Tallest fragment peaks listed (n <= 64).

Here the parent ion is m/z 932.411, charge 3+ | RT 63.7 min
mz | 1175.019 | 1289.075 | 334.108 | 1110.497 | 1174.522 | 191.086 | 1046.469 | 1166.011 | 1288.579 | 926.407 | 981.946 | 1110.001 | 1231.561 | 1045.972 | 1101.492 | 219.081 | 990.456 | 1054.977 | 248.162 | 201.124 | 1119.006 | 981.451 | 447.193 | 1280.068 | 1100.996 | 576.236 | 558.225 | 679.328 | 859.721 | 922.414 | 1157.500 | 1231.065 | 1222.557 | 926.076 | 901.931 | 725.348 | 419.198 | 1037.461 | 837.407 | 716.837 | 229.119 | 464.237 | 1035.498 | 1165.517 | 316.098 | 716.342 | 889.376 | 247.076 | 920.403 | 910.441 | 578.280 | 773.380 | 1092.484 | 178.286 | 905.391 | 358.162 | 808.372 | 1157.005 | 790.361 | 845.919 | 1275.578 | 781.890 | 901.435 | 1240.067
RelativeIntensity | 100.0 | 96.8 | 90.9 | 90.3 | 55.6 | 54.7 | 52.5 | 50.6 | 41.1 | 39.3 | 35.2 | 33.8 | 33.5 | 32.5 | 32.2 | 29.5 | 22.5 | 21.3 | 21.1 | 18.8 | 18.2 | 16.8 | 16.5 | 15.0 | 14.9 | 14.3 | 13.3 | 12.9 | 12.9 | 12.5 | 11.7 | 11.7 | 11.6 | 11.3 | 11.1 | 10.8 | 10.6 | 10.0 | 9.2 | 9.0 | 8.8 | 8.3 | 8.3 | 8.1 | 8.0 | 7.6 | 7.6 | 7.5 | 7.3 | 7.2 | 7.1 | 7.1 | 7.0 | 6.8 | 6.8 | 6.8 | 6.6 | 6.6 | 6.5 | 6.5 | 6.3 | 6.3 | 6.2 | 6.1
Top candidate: unidentified
Precursor neutral mass: 2794.211 Da

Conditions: Sample organism: Escherichia coli. Recorded for this sample: fraction: peptide SEC fraction 8. Digestion was done with trypsin. Data were collected with HCD fragmentation on Orbitrap Fusion Lumos.